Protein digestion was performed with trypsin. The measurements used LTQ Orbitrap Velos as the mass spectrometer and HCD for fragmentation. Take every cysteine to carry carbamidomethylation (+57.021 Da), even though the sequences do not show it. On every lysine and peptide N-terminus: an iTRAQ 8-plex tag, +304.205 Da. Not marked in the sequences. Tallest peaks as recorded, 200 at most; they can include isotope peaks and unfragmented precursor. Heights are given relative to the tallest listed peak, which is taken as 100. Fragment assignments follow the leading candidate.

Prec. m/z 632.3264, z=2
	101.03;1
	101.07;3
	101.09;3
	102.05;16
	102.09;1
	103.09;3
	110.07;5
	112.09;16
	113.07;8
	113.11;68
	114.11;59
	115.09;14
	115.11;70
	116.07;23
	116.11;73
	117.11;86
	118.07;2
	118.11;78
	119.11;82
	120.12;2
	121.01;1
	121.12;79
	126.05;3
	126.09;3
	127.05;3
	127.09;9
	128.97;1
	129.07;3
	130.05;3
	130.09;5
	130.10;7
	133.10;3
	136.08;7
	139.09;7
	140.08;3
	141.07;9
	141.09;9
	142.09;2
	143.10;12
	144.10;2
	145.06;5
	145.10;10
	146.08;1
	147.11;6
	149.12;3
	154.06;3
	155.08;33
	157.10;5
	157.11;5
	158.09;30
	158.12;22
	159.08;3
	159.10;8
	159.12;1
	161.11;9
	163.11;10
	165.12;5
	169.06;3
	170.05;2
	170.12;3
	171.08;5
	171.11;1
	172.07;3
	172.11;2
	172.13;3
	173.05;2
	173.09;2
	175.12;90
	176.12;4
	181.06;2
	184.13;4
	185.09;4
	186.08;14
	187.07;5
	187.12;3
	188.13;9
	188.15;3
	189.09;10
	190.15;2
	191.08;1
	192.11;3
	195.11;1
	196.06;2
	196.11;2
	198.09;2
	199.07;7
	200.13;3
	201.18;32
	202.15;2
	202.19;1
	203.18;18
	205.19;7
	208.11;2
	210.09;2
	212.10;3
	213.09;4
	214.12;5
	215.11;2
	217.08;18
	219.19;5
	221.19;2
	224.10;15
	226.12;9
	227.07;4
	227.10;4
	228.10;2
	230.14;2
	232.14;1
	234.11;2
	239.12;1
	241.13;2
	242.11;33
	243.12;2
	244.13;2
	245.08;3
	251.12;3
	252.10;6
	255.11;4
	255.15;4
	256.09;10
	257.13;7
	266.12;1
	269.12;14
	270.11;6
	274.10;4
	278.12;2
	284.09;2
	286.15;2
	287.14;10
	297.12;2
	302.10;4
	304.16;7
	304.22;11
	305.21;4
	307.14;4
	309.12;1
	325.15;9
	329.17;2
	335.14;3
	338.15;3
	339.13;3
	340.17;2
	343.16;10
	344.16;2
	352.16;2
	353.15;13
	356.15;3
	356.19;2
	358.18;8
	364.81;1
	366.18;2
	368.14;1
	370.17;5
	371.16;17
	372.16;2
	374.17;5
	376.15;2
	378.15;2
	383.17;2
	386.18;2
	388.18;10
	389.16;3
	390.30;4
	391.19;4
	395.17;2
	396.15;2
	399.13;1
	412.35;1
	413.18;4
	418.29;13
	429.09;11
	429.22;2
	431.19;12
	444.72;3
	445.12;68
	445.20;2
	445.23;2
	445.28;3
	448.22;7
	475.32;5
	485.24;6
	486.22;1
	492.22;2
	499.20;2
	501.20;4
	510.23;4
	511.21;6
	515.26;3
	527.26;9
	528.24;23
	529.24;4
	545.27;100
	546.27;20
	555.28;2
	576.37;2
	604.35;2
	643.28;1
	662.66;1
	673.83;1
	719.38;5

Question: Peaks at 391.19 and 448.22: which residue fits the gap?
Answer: Observed difference: 57.03. Matching residue: glycine (G). Residue mass: 57.02.

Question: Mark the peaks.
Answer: 175.12 y(1)+ +R, 304.16 y(2)+ +E, 391.19 y(3)+ +S, 448.22 y(4)+ +G, 545.27 y(5)+ +P, 395.17 y(7)++ +ED, 418.29 b(1)+ +L, 475.32 b(2)+ +G, 604.35 b(3)+ +E, 719.38 b(4)+ +D, 157.11 y(1)-H2O+, 158.09 y(1)-NH3+, 286.15 y(2)-H2O+, 287.14 y(2)-NH3+, 374.17 y(3)-NH3+, 431.19 y(4)-NH3+, 527.26 y(5)-H2O+, 528.24 y(5)-NH3+, 643.28 y(6)-NH3+, 390.30 a(1)+, 576.37 a(3)+, 224.10 internal PGS-H2O, 242.11 internal PGS, 256.09 internal GSE-H2O, 270.11 internal DPG, 274.10 internal GSE, 284.09 internal GED-H2O, 302.10 internal GED, 371.16 internal PGSE, 102.05 immonium E, 112.09 immonium R-NH3, 305.21 intact tag, 113.11 tag reporter, 114.11 tag reporter, 115.11 tag reporter, 116.11 tag reporter, 117.11 tag reporter, 118.11 tag reporter, 119.11 tag reporter, 120.12 tag reporter, 121.12 tag reporter, 176.12 y(1)+ iso1, 243.12 internal PGS iso1, 372.16 internal PGSE iso1, 529.24 y(5)-NH3+ iso1, 546.27 y(5)+ iso1

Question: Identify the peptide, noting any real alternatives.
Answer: LGEDPGSER
Estimated confidence: 99%

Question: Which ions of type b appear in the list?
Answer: b1, b2, b3 and b4.

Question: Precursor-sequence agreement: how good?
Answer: The error is -2.1 ppm relative to the theoretical m/z of 632.3278.

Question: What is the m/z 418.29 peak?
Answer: m/z 418.29: b(1)+, the first residue (L), charge 1+.